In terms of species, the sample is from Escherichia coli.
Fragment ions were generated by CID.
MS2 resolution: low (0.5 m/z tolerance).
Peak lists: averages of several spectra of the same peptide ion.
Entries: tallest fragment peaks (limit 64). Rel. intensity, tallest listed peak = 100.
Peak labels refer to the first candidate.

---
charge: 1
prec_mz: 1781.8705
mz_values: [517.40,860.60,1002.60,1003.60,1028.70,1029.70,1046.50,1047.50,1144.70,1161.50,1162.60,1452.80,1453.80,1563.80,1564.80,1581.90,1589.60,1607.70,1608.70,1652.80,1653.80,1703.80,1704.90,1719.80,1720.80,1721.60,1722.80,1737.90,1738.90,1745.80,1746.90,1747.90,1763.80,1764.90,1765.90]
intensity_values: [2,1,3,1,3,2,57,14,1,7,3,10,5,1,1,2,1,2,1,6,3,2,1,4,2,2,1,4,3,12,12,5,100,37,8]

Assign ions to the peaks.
{"y(8)": 1046.50, "y(11)": 1452.80, "y(12)": 1581.90, "y(13)": 1652.80, "precursor-H2O": 1763.80, "y(8)+i": 1047.50, "y(11)+i": 1453.80, "y(13)+i": 1653.80}

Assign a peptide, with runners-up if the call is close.
EAEYKDWTIEQITR
Match confidence: 0.99

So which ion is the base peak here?
Assignment for m/z 1763.80: precursor-H2O, i.e. the whole peptide after loss of water.

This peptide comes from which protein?
Tryptophanase (tnaA, P0A853), residues 242 to 255.

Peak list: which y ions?
y8, y11, y12 and y13.

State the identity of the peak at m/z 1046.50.
You are looking at y(8) at m/z 1046.50, which corresponds to the last 8 residues (WTIEQITR), charge 1+.